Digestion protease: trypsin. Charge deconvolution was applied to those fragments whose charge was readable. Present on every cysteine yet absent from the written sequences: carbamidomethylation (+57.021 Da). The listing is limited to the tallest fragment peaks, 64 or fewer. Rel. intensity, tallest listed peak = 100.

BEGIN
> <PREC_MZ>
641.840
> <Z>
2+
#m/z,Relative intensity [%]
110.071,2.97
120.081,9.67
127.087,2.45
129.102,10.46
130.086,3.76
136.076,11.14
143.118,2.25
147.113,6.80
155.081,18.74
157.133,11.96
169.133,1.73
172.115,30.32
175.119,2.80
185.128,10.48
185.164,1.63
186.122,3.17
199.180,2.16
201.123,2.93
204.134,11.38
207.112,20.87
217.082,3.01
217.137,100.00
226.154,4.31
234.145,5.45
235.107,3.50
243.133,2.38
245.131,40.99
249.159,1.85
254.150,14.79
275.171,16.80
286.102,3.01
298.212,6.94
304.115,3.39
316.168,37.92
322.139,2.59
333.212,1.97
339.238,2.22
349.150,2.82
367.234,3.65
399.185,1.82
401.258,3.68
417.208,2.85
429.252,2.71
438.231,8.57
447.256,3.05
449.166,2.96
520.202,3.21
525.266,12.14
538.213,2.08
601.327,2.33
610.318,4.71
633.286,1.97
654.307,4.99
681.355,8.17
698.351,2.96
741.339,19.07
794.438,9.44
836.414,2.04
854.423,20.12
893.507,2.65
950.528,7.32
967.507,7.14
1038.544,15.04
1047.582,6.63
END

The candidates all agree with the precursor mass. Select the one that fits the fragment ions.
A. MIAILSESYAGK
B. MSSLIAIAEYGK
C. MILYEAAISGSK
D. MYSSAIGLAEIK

Option A. Matching b and y ions: 13 for A, 2 for B, 4 for C and 1 for D.

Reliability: high
Matched peaks:
a2+: 217.137
b2+: 245.131
b3+: 316.168
internal-YA-CO: 207.112
y8+: 854.423
y7+: 741.339
y3+: 275.171
y10+: 1038.544
y5+: 525.266
internal-IA-CO: 157.133
y2+: 204.134
imm Y: 136.076
internal-IA: 185.128
y1-H2O+: 129.102
y4+: 438.231
y9+: 967.507
internal-IAI: 298.212
y1+: 147.113
y6+: 654.307
y1-NH3+: 130.086
a4+: 401.258
internal-YA: 235.107
internal-SES: 304.115
y2-H2O+: 186.122
internal-SES-H2O: 286.102
internal-SE: 217.082
internal-LS: 201.123
b4+: 429.252
internal-SYA: 322.139
y8-H2O+: 836.414